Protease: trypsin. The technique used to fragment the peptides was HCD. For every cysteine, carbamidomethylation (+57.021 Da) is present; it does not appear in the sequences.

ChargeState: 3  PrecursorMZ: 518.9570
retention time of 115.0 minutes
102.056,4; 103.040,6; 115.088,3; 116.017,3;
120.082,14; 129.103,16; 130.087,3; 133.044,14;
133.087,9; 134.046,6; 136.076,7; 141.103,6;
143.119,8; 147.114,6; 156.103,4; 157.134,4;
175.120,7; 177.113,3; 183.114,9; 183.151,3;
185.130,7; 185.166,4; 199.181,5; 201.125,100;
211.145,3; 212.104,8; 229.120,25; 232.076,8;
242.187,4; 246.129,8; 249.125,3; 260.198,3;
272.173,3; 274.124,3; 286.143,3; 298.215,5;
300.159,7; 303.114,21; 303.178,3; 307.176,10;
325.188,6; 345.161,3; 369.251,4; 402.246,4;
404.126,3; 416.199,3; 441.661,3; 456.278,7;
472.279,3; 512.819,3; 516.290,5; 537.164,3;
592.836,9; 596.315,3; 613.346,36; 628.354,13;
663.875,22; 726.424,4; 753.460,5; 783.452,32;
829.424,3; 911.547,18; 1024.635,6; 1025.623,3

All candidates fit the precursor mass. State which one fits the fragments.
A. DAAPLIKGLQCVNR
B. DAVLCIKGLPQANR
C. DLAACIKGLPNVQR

Answer: C, DLAACIKGLPNVQR. Matched b and y ions: 1 for A, 2 for B and 18 for C.

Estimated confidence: 99%
Assignments: {"immonium C(cam)": 133.044, "int LA-CO": 157.134, "y1": 175.120, "int LP-CO": 183.151, "int LA": 185.130, "a2": 201.125, "int LP": 211.145, "int PN": 212.104, "b2": 229.120, "int AC": 232.076, "int IK": 242.187, "int CI-CO": 246.129, "int CI": 274.124, "b3": 300.159, "int AAC": 303.114, "y2": 303.178, "y5(2+)": 307.176, "int LPN": 325.188, "int ACI": 345.161, "y3": 402.246, "int LAAC": 416.199, "y8(2+)": 456.278, "y9(2+)": 512.819, "y4": 516.290, "y10(2+)": 592.836, "y5-NH3": 596.315, "y5": 613.346, "y11(2+)": 628.354, "y12(2+)": 663.875, "y6": 726.424, "y7": 783.452, "b8": 829.424, "y8": 911.547, "y9": 1024.635}